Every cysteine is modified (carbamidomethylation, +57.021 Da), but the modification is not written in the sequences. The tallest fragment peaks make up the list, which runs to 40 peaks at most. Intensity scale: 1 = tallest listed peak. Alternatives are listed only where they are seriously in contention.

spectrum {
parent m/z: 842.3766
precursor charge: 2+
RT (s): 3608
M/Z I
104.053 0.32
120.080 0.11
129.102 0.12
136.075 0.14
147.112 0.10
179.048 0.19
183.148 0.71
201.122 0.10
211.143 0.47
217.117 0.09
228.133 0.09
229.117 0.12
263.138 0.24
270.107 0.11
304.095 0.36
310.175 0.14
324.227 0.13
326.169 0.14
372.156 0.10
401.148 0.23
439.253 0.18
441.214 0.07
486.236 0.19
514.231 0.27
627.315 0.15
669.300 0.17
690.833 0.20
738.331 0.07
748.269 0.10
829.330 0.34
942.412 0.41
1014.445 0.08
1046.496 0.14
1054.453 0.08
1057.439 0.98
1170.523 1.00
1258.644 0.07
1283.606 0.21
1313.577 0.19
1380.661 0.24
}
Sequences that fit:
1. MGDPIIDLCNNMYK: 99%
Modified residues: only the fixed ones; Monoisotopic mass: 1682.7466 Da; Matched intensity: 83%; Cleavages seen: 10 of 13; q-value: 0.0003; Source protein: beta-N-acetylhexosaminidase (LOC116300351, A0A6P8IF06); Position in protein: 692-705; Observed mass: 1682.739 Da; Stretches of unproven order: M1-D3
Annotated peaks: 104.053 -> immonium M, 129.102 -> y1-H2O, 136.075 -> immonium Y, 147.112 -> y1, 183.148 -> PI-CO internal, 201.122 -> ID-CO internal, 211.143 -> PI internal, 229.117 -> ID internal, 270.107 -> GDP internal, 304.095 -> b3, 310.175 -> y2, 324.227 -> PII internal, 326.169 -> DPI internal, 401.148 -> b4, 439.253 -> DPII internal, 441.214 -> y3, 486.236 -> a5, 514.231 -> b5, 627.315 -> b6, 669.300 -> y5, 690.833 -> y11²⁺, 829.330 -> y6, 942.412 -> y7, 1057.439 -> y8, 1170.523 -> y9, 1283.606 -> y10, 1380.661 -> y11

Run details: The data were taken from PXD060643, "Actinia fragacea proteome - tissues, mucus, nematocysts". The sample was prepared from Actinia fragacea. The digest was prepared with trypsin. Tandem mass spectra were obtained on Q Exactive HF.